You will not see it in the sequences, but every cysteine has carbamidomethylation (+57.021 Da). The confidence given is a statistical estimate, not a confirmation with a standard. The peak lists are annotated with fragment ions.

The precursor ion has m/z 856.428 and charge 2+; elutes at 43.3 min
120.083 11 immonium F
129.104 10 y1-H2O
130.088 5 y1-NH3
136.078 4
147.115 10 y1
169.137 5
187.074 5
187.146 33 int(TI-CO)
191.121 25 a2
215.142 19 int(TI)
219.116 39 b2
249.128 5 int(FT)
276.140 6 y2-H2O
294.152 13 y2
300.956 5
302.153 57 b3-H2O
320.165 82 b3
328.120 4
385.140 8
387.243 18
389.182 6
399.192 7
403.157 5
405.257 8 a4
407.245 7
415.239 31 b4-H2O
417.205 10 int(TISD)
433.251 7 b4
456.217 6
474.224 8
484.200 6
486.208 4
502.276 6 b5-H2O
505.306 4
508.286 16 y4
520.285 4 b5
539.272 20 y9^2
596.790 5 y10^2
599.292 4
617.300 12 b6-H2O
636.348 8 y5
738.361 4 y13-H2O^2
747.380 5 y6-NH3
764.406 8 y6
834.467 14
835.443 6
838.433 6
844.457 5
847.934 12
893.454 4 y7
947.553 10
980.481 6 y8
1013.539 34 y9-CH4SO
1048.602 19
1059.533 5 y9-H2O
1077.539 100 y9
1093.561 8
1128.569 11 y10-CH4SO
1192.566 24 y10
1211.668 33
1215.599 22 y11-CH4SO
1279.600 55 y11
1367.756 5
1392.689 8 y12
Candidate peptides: {"AFTISDPSEQQTLM(ox)K": "firm"}
PTMs: oxidation on M14; Matched intensity: 76%; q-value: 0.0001
Further peaks fit a co-eluting peptide: ESEGVYTITLDTEKK, charge 2, m/z 856.95; its peaks: 505.306 [y4], 834.467 [y7], 947.553 [y8], 1048.602 [y9], 1093.561 [b10], 1211.668 [y10], 1367.756 [y12]

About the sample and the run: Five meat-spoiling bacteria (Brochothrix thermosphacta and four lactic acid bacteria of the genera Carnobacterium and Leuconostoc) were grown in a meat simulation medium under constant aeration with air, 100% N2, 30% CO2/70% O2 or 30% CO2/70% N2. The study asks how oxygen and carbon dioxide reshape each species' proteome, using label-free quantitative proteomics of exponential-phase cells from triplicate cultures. Experimental condition: material: bacterial cells; medium: meat simulation medium; time: exponential growth phase. enzyme=trypsin. Instrument = Q Exactive HF-X; fragmentation = HCD.